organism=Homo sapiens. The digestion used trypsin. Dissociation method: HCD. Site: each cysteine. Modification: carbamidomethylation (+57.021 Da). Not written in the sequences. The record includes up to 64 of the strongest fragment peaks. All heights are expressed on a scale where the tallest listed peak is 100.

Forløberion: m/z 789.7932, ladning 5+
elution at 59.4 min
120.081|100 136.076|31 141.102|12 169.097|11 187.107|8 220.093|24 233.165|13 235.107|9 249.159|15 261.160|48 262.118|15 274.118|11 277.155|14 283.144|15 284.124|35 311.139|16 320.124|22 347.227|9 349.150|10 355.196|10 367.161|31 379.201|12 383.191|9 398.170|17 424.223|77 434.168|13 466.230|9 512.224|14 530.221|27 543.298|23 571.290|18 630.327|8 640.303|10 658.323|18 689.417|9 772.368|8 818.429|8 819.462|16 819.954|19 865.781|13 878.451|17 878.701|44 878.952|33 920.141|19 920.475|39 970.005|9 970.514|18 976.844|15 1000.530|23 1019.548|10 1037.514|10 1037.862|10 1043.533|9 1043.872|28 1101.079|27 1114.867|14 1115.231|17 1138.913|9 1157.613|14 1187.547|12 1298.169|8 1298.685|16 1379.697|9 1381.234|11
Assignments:
- imm. F, 120.08
- imm. Y, 136.08
- internal PAD, 284.12
- b3, 320.12
- y3, 347.23
- internal PADV, 383.19
- internal NPAD, 398.17
- b4, 434.17
- y6, 689.42
- y13(2+), 819.46
- y21(3+), 865.78
- y22(3+), 920.14
- y22(3+) isotope, 920.48
- y15(2+), 970.01
- y15(2+) isotope, 970.51
- y24(3+), 976.84
- y25(3+), 1000.53
- y16(2+), 1019.55
- y26(3+), 1043.53
- y26(3+) isotope, 1043.87
- y17(2+), 1101.08
- y18(2+), 1157.61
- y21(2+), 1298.17
- y22(2+), 1379.70
Likeliest peptide: DGFNPADVEAGLYGSHLYVWDWQRHEIVQTLSLK selected as M+1
Confidence in the match: good
Share of listed intensity explained: 42%
Cleavages seen: 14 of 33
Protein: Methanethiol oxidase (SELENBP1, Q13228)
Protein's organism: Homo sapiens
Neutral mass: 3943.930 Da (M+1 peak)
Order taken from the database: D1-F3, P5-V8, G11-L12, G14-H16, W20-D21, W22-V28, Q29-L31, S32-K34